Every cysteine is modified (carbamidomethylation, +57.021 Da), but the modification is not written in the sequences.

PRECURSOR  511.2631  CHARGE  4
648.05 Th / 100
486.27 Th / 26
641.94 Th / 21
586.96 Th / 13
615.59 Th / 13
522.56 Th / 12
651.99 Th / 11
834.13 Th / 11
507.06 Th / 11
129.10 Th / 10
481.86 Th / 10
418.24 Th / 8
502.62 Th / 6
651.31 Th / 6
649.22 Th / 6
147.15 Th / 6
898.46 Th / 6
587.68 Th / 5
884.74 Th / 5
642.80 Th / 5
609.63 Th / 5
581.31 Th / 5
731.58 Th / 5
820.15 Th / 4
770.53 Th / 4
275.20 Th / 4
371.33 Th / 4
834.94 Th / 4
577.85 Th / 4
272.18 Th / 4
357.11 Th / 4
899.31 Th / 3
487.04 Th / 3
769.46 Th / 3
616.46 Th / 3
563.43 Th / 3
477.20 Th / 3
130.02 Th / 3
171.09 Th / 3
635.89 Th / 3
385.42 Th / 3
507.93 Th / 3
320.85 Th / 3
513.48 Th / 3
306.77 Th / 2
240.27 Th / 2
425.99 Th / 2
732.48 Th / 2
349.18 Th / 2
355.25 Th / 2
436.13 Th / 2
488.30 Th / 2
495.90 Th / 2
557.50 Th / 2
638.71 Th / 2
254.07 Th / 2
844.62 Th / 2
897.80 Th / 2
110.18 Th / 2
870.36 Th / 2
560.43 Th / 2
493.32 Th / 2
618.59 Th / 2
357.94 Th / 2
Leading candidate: TPRPECEESRPLSVEKK [0.99]
Modified residues: only the fixed ones; Mass error: -1.4 ppm; Share of listed intensity explained: 54%; Bonds covered: 10 of 16; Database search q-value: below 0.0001; Protein: 3'-5' exoribonuclease 1 (Eri1, Q7TMF2); Residues: 18-34; Organism: Mus musculus; Stretches of unproven order: P4-E5, S9-S13, V14-E15
Assignments: 147.15 is y1, 275.20 is y2, 522.56 is y9++, 586.96 is y10++, 651.31 is y11++, 731.58 is y12++, 844.62 is y14++, 615.59 is y15+++, 648.05 is y16+++, 355.25 is b3, 581.31 is b5, 870.36 is b7, 770.53 is b13++, 129.10 is y1-H2O, 486.27 is y4-NH3, 171.09 is a2, 507.06 is precursor-H2O++++

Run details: Sample organism: Mus musculus. Experimental condition: material: foetal testis; time: embryonic day 16.5; genotype: wild type; treatment: benzonase; extract: anti-HA immunoprecipitation. Peptides were produced with trypsin as the protease. How were the spectra acquired? On Orbitrap Fusion Lumos, using HCD. The fragment scans are low resolution (about ±0.5 m/z).